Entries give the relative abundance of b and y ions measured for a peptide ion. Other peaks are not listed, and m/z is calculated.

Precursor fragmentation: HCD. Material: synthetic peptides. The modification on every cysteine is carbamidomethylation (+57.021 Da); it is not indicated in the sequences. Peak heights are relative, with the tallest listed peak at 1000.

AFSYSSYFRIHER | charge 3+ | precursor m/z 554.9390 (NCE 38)
1) 175.119 300 = y1
2) 219.113 170 = b2
3) 304.162 40 = y2
4) 306.145 30 = b3
5) 355.706 10 = y5²⁺
6) 429.241 20 = y6²⁺
7) 441.220 70 = y3
8) 510.772 40 = y7²⁺
9) 554.305 160 = y4
10) 597.804 310 = y9²⁺
11) 679.336 260 = y10²⁺
12) 680.328 40 = b11²⁺
13) 722.852 1000 = y11²⁺
14) 796.386 50 = y12²⁺

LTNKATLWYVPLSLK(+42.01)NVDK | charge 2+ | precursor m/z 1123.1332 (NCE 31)
1) 147.113 40 = y1
2) 262.140 50 = y2
3) 457.277 120 = b4
4) 475.251 130 = y4
5) 528.314 240 = b5
6) 629.362 120 = b6
7) 645.357 170 = y5
8) 742.446 140 = b7
9) 758.441 60 = y6
10) 845.473 120 = y7
11) 928.525 50 = b8
12) 1055.609 1000 = y9
13) 1091.588 50 = b9
14) 1154.678 250 = y10
15) 1190.657 140 = b10
16) 1317.741 300 = y11
17) 1503.821 290 = y12
18) 1616.905 70 = y13
19) 1717.952 50 = y14
20) 1788.990 50 = y15

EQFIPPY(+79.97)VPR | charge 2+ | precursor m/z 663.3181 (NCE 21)
1) 258.108 60 = b2
2) 404.691 160 = y6²⁺
3) 405.177 230 = b3
4) 518.261 220 = b4
5) 711.323 20 = y5
6) 808.375 1000 = y6
7) 921.459 40 = y7
8) 1068.528 50 = y8

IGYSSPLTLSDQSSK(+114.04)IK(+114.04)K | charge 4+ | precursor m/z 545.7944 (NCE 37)
1) 147.113 490 = y1
2) 171.113 180 = b2
3) 334.176 70 = b3
4) 389.251 1000 = y2
5) 416.256 50 = y5²⁺
6) 459.772 60 = y6²⁺
7) 502.335 460 = y3
8) 508.240 280 = b5
9) 523.801 70 = y7²⁺
10) 581.315 180 = y8²⁺
11) 605.293 210 = b6
12) 616.334 70 = y15³⁺
13) 624.831 460 = y9²⁺
14) 681.373 140 = y10²⁺
15) 718.377 80 = b7
16) 731.897 100 = y11²⁺
17) 744.473 230 = y4
18) 819.425 230 = b8
19) 831.505 400 = y5
20) 918.537 620 = y6
21) 1046.595 160 = y7
22) 1161.622 140 = y8
23) 1248.654 320 = y9

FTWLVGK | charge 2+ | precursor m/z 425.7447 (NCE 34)
1) 147.113 180 = y1
2) 204.134 800 = y2
3) 249.123 170 = b2
4) 301.687 10 = y5²⁺
5) 303.203 1000 = y3
6) 416.287 550 = y4
7) 435.203 20 = b3
8) 602.366 570 = y5
9) 703.414 310 = y6

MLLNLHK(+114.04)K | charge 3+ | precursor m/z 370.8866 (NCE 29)
1) 147.113 140 = y1
2) 245.132 150 = b2
3) 263.658 100 = y3²⁺
4) 320.200 160 = y4²⁺
5) 377.222 480 = y5²⁺
6) 389.251 770 = y2
7) 433.764 690 = y6²⁺
8) 472.259 10 = b4
9) 490.306 290 = y7²⁺
10) 526.310 1000 = y3
11) 639.394 570 = y4
12) 753.437 810 = y5
13) 866.521 150 = y6

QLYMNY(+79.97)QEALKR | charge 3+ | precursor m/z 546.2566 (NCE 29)
1) 175.119 300 = y1
2) 242.150 110 = b2
3) 244.171 120 = y4²⁺
4) 303.214 180 = y2
5) 405.213 50 = b3
6) 416.298 230 = y3
7) 487.335 360 = y4
8) 494.237 360 = y7²⁺
9) 551.258 940 = y8²⁺
10) 616.378 320 = y5
11) 616.778 1000 = y9²⁺
12) 698.310 640 = y10²⁺
13) 744.436 220 = y6
14) 754.852 50 = y11²⁺
15) 987.466 120 = y7
16) 1101.509 110 = y8